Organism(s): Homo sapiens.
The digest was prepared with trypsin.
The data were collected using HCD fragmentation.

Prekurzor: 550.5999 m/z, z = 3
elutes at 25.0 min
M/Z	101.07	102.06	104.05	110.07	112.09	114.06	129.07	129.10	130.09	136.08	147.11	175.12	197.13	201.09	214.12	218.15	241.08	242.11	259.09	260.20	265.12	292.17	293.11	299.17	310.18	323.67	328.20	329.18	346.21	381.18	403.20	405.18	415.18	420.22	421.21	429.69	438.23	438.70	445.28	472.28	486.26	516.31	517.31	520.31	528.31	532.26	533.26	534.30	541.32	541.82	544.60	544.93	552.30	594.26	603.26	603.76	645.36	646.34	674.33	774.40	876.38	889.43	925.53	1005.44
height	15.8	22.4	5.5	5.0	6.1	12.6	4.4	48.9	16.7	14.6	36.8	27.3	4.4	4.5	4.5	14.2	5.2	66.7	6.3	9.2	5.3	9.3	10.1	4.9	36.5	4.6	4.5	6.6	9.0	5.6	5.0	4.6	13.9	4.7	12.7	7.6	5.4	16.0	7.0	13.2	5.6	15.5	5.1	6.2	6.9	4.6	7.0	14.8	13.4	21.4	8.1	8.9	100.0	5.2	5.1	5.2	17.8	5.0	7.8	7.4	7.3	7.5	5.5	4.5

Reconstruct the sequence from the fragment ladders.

The precursor sits at m/z 550.5999 with charge 3+, so the neutral mass is 1648.778 Da.

y series, reading in from the C-terminus, initial value water plus a proton (19.018):
y1 147.11: +128.09 = K
y2 218.15: +71.04 = A
y3 346.21: +128.06 = Q
y4 445.28: +99.07 = V
y5 516.31: +71.03 = A
y6 645.36: +129.05 = E
y7 774.40: +129.04 = E
y8 889.43: +115.03 = D
From the last y ion to the intact peptide (MH+): 760.36 = a stretch of undetermined residues

In the b series, reading runs from the N-terminus and begins at a proton (1.007):
b 674.33: +673.32 = a stretch of undetermined residues
b 876.38: +202.05 = a gap (could be D + S, in either order)
b 1005.44: +129.06 = E

Between the cleavages of b 674.33 and y 889.43, by the precursor mass: 87.03 = S

Partial sequence: [673.32]SDEEAVQAK.

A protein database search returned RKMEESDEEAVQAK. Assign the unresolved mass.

673.32 = RKMEE (calculated 673.322)
Whole peptide: calculated 1648.773 Da, measured 1648.778.

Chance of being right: 99%
Assigned peaks: 147.11 (y1) | 218.15 (y2) | 346.21 (y3) | 445.28 (y4) | 516.31 (y5) | 645.36 (y6) | 774.40 (y7) | 889.43 (y8) | 674.33 (b5) | 381.18 (b6²⁺) | 876.38 (b7) | 438.70 (b7²⁺) | 1005.44 (b8) | 603.26 (b10²⁺) | 129.10 (y1-H2O) | 130.09 (y1-NH3) | 328.20 (y3-H2O) | 329.18 (y3-NH3) | 429.69 (b7-H2O²⁺) | 594.26 (b10-H2O²⁺) | 544.60 (precursor-H2O³⁺) | 299.17 (internal AVQ) | 101.07 (Imm-Q) | 102.06 (Imm-E) | 104.05 (Imm-M) | 112.09 (Imm-R-NH3) | 544.93 (precursor-H2O³⁺ 13C) | 603.76 (b10²⁺ 13C)